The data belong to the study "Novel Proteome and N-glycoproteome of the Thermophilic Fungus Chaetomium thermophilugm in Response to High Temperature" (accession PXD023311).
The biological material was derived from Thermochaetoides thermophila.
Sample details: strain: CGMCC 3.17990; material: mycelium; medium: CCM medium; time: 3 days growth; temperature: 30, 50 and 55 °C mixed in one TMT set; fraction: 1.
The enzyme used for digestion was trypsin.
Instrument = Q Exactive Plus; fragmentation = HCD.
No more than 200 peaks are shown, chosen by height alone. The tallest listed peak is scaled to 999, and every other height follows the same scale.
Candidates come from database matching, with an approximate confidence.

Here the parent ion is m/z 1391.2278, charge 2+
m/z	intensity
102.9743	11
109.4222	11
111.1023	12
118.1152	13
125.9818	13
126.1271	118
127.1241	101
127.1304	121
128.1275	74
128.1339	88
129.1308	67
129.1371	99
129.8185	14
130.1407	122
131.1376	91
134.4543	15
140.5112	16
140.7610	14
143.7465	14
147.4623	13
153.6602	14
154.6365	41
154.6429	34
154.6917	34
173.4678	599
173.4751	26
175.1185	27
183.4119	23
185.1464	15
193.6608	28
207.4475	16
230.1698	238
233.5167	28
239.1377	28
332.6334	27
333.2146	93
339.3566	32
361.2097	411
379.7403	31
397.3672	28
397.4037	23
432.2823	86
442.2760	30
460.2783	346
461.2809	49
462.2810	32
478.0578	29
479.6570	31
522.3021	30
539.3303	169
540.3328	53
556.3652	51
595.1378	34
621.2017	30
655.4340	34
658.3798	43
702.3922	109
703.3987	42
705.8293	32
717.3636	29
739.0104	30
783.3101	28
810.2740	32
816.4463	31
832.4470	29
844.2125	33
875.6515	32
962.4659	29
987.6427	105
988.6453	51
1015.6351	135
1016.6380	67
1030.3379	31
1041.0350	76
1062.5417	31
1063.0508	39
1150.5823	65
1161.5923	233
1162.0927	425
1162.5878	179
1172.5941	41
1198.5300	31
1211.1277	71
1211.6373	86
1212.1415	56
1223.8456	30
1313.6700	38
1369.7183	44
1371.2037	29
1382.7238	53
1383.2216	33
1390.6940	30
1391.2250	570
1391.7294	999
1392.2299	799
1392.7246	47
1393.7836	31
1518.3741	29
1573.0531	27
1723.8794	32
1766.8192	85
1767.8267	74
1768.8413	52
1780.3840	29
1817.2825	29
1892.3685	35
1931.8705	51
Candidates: {"[TMT6plex]-MVPTK[TMT6plex]PMC[Carbamidomethyl]VEAFTEYPPLGR": "90%"}
Monoisotopic mass: 2780.4469 Da
Share of listed intensity explained: 76%
Backbone bonds with an ion: 9 of 19
Organism: Chaetomium thermophilum
Precursor neutral mass: 2780.441 Da
Order not shown by the fragments: P3-T4, P6-E10, A11-E14, P17-G19
Fragment matches: 175.12 (y1+), 442.28 (y4+), 539.33 (y5+), 702.39 (y6+), 1150.58 (y10+), 1766.82 (y15+), 1062.54 (y16++), 1161.59 (y18++), 1211.13 (y19++), 361.21 (b1+), 460.28 (b2+), 658.38 (b4+), 1015.64 (b5+), 522.30 (y5-NH3+), 333.21 (a1+), 432.28 (a2+), 987.64 (a5+), 1382.72 (precursor-NH3++), 1391.23 (precursor++), 556.37 (PTK[TMT6plex] internal), 655.43 (VPTK[TMT6plex] internal), 230.17 (cleaved tag), 126.13 (reporter), 127.12 (reporter), 127.13 (reporter), 128.13 (reporter), 128.13 (reporter), 129.13 (reporter), 129.14 (reporter), 130.14 (reporter), 131.14 (reporter), 461.28 (b2+ isotope), 462.28 (b2+ 2nd isotope), 540.33 (y5+ isotope), 703.40 (y6+ isotope), 988.65 (a5+ isotope), 1016.64 (b5+ isotope), 1063.05 (y16++ isotope), 1162.09 (y18++ isotope), 1162.59 (y18++ 2nd isotope), 1211.64 (y19++ isotope), 1212.14 (y19++ 2nd isotope), 1383.22 (precursor-NH3++ isotope), 1391.73 (precursor++ isotope), 1392.23 (precursor++ 2nd isotope), 1392.72 (precursor++ 3rd isotope), 1767.83 (y15+ isotope), 1768.84 (y15+ 2nd isotope)